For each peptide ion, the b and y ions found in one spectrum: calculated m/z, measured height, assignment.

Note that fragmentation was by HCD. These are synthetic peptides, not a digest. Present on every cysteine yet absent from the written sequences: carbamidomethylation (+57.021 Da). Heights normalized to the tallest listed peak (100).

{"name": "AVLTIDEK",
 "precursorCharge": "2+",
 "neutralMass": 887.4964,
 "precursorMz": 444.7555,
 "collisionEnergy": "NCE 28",
 "peakList": [[147.1128, 2, "y1+"], [171.1128, 42, "b2+"], [276.1554, 15, "y2+"], [284.1969, 4, "b3+"], [359.7027, 6, "y6++"], [385.2445, 2, "b4+"], [391.1823, 13, "y3+"], [504.2664, 16, "y4+"], [605.3141, 43, "y5+"], [718.3981, 100, "y6+"], [817.4666, 3, "y7+"]]}

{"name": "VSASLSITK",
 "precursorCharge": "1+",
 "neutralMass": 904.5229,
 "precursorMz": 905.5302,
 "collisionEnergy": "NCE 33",
 "peakList": [[147.1128, 20, "y1+"], [187.1077, 7, "b2+"], [248.1605, 67, "y2+"], [345.1768, 32, "b4+"], [361.2445, 44, "y3+"], [448.2766, 100, "y4+"], [458.2609, 17, "b5+"], [545.2930, 26, "b6+"], [561.3607, 31, "y5+"], [648.3926, 35, "y6+"], [658.3770, 14, "b7+"], [719.4298, 26, "y7+"], [759.4247, 10, "b8+"], [806.4618, 21, "y8+"]]}

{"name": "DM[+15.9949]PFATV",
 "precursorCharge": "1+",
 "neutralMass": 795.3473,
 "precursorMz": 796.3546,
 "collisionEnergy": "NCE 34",
 "peakList": [[118.0863, 2, "y1+"], [219.1339, 8, "y2+"], [263.0696, 100, "b2+"], [290.1711, 7, "y3+"], [360.1224, 15, "b3+"], [437.2395, 4, "y4+"], [507.1908, 36, "b4+"], [534.2922, 72, "y5+"], [578.2279, 14, "b5+"], [679.2756, 2, "b6+"]]}

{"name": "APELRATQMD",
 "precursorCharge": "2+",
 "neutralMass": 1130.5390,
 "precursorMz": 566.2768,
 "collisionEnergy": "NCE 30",
 "peakList": [[134.0448, 15, "y1+"], [169.0972, 31, "b2+"], [265.0853, 51, "y2+"], [298.1397, 14, "b3+"], [370.2085, 3, "b7++"], [393.1439, 4, "y3+"], [411.2238, 5, "b4+"], [434.2378, 39, "b8++"], [499.7580, 8, "b9++"], [530.7582, 100, "y9++"], [567.3250, 21, "b5+"], [638.3621, 7, "b6+"], [721.3298, 16, "y6+"], [739.4097, 23, "b7+"], [834.4138, 29, "y7+"], [867.4683, 97, "b8+"], [963.4564, 53, "y8+"], [998.5088, 8, "b9+"], [1060.5092, 10, "y9+"]]}

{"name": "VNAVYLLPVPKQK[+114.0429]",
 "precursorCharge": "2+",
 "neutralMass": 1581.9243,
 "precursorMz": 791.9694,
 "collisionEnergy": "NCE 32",
 "peakList": [[214.1186, 14, "b2+"], [261.1557, 6, "y1+"], [285.1557, 43, "b3+"], [384.2242, 9, "b4+"], [389.2143, 6, "y2+"], [517.3093, 3, "y3+"], [547.2875, 6, "b5+"], [614.3621, 100, "y4+"], [660.3715, 10, "b6+"], [713.4304, 4, "y5+"], [773.4556, 4, "b7+"], [810.4832, 76, "y6+"], [923.5673, 23, "y7+"], [1036.6514, 10, "y8+"], [1199.7147, 18, "y9+"]]}

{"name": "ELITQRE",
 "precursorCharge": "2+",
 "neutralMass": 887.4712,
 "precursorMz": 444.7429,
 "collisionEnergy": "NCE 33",
 "peakList": [[148.0604, 1, "y1+"], [243.1339, 10, "b2+"], [267.1375, 2, "y4++"], [304.1616, 7, "y2+"], [432.2201, 20, "y3+"], [533.2678, 100, "y4+"], [646.3519, 52, "y5+"], [759.4359, 3, "y6+"]]}

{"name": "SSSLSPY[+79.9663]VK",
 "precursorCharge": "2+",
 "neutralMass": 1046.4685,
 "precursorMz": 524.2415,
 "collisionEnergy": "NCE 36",
 "peakList": [[147.1128, 5, "y1+"], [175.0713, 17, "b2+"], [246.1812, 6, "y2+"], [262.1034, 7, "b3+"], [293.6355, 6, "y4++"], [337.1515, 4, "y5++"], [375.1874, 2, "b4+"], [462.2195, 1, "b5+"], [489.2109, 15, "y3+"], [586.2637, 100, "y4+"], [673.2957, 81, "y5+"], [786.3798, 10, "y6+"], [873.4117, 15, "y7+"], [960.4438, 1, "y8+"]]}

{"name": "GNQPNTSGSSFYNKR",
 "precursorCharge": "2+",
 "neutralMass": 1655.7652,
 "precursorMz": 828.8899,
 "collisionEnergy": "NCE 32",
 "peakList": [[172.0717, 25, "b2+"], [175.1190, 20, "y1+"], [300.1302, 17, "b3+"], [303.2139, 5, "y2+"], [417.2568, 9, "y3+"], [573.7805, 7, "y10++"], [580.3202, 10, "y4+"], [679.3284, 100, "y12++"], [727.3886, 7, "y5+"], [814.4206, 18, "y6+"], [901.4526, 7, "y7+"], [958.4741, 46, "y8+"], [1045.5061, 52, "y9+"], [1146.5538, 29, "y10+"], [1260.5967, 23, "y11+"], [1357.6495, 94, "y12+"]]}

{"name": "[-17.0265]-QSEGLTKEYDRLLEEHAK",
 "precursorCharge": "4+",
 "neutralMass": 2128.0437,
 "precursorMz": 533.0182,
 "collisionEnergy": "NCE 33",
 "peakList": [[147.1128, 24, "y1+"], [178.1080, 4, "y3++"], [199.0713, 30, "b2+"], [218.1499, 20, "y2+"], [328.1139, 6, "b3+"], [355.2088, 11, "y3+"], [385.1354, 23, "b4+"], [425.2227, 5, "y10+++"], [484.2514, 8, "y4+"], [498.2853, 9, "y8++"], [510.9352, 12, "y12+++"], [544.6178, 44, "y13+++"], [555.7988, 17, "y9++"], [582.3124, 15, "y14+++"], [599.2672, 10, "b6+"], [601.3196, 100, "y15+++"], [613.2940, 10, "y5+"], [637.3304, 40, "y10++"], [644.3338, 19, "y16+++"], [673.3445, 8, "y17+++"], [701.8517, 75, "y11++"], [702.3437, 48, "b12++"], [726.3781, 4, "y6+"], [765.8992, 30, "y12++"], [816.4230, 27, "y13++"]]}

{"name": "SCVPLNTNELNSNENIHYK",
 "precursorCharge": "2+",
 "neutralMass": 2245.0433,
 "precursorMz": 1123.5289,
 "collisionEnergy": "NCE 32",
 "peakList": [[147.1128, 6, "y1+"], [248.0699, 100, "b2+"], [310.1761, 29, "y2+"], [347.1384, 22, "b3+"], [444.1911, 9, "b4+"], [447.2350, 55, "y3+"], [557.2752, 5, "b5+"], [560.3191, 9, "y4+"], [674.3621, 17, "y5+"], [803.4046, 8, "y6+"], [845.3950, 7, "y14++"], [917.4476, 13, "y7+"], [950.4634, 42, "y16++"], [999.9976, 8, "y17++"], [1004.4796, 24, "y8+"], [1118.5225, 34, "y9+"], [1231.6066, 29, "y10+"], [1360.6492, 13, "y11+"], [1474.6921, 14, "y12+"], [1575.7397, 13, "y13+"], [1689.7827, 16, "y14+"], [1802.8668, 6, "y15+"], [1899.9196, 23, "y16+"]]}

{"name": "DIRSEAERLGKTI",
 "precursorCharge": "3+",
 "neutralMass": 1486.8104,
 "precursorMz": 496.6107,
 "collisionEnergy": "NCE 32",
 "peakList": [[132.1019, 25, "y1+"], [229.1183, 2, "b2+"], [233.1496, 22, "y2+"], [344.2292, 2, "y6++"], [385.2194, 2, "b3+"], [418.2660, 1, "y4+"], [444.2691, 6, "y8++"], [479.2411, 7, "b8++"], [531.3501, 1, "y5+"], [535.7831, 2, "b9++"], [552.3064, 1, "y10++"], [564.2938, 6, "b10++"], [601.2940, 6, "b5+"], [628.3413, 100, "b11++"], [630.3569, 17, "y11++"], [672.3311, 2, "b6+"], [678.8651, 17, "b12++"], [801.3737, 2, "b7+"]]}

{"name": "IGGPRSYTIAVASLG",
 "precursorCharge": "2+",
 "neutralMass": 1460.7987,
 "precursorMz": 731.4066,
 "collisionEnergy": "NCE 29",
 "peakList": [[171.1128, 8, "b2+"], [189.1234, 18, "y2+"], [276.1554, 9, "y3+"], [347.1925, 6, "y4+"], [416.7192, 5, "b8++"], [446.2609, 2, "y5+"], [473.2613, 24, "b9++"], [508.7798, 100, "b10++"], [558.3140, 47, "b11++"], [593.8326, 18, "b12++"], [637.3486, 10, "b13++"], [731.3835, 20, "b7+"], [832.4312, 12, "b8+"], [945.5153, 23, "b9+"], [1016.5524, 72, "b10+"], [1115.6207, 25, "b11+"], [1186.6578, 18, "b12+"], [1273.6899, 9, "b13+"]]}

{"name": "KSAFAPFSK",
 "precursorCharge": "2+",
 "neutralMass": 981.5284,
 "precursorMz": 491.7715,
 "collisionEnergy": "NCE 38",
 "peakList": [[147.1128, 15, "y1+"], [216.1343, 18, "b2+"], [234.1448, 46, "y2+"], [287.1714, 2, "b3+"], [375.2027, 1, "b7++"], [381.2133, 14, "y3+"], [434.2398, 2, "b4+"], [478.2660, 100, "y4+"], [505.2769, 18, "b5+"], [549.3031, 20, "y5+"], [602.3297, 2, "b6+"], [696.3715, 8, "y6+"], [749.3981, 4, "b7+"], [767.4086, 11, "y7+"], [836.4301, 3, "b8+"], [854.4407, 23, "y8+"]]}